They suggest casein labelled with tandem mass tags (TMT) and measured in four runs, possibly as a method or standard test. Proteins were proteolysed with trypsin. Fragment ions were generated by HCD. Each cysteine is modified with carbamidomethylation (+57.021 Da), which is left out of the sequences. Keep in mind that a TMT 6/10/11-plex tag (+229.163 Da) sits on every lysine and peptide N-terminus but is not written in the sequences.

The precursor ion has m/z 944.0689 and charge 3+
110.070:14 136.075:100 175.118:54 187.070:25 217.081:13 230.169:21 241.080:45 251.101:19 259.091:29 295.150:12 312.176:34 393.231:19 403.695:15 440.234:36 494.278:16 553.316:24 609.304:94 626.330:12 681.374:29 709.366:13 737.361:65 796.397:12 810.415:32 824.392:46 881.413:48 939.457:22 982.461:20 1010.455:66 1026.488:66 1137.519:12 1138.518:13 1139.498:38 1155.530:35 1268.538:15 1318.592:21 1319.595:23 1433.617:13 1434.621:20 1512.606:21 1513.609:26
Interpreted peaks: imm. H at 110.070 | imm. Y at 136.075 | y1 at 175.118 | internal GE at 187.070 | internal TD at 217.081 | whole tag at 230.169 | internal EE-H2O at 241.080 | internal EE at 259.091 | y2-NH3 at 295.150 | y2 at 312.176 | b1 at 393.231 | y3 at 440.234 | b2 at 494.278 | y4 at 553.316 | b3 at 609.304 | y5 at 681.374 | a4 at 709.366 | b4 at 737.361 | a5 at 796.397 | y6 at 810.415 | b5 at 824.392 | b6 at 881.413 | y7 at 939.457 | a7 at 982.461 | b7 at 1010.455 | y8 at 1026.488 | y9-H2O at 1137.519 | y9-H2O 13C at 1138.518 | b8 at 1139.498 | y9 at 1155.530 | b9 at 1268.538 | y10 at 1318.592 | y10 13C at 1319.595 | y11 at 1433.617 | y11 13C at 1434.621 | b11 at 1512.606 | b11 13C at 1513.609
Call: YTDQSGEEEEDYESEEQIQHR - about even; or YTDQSGEEEEDYESEEQLQHR - about even
Mass alone cannot separate the I and L versions.
Measured neutral mass: 2829.185 Da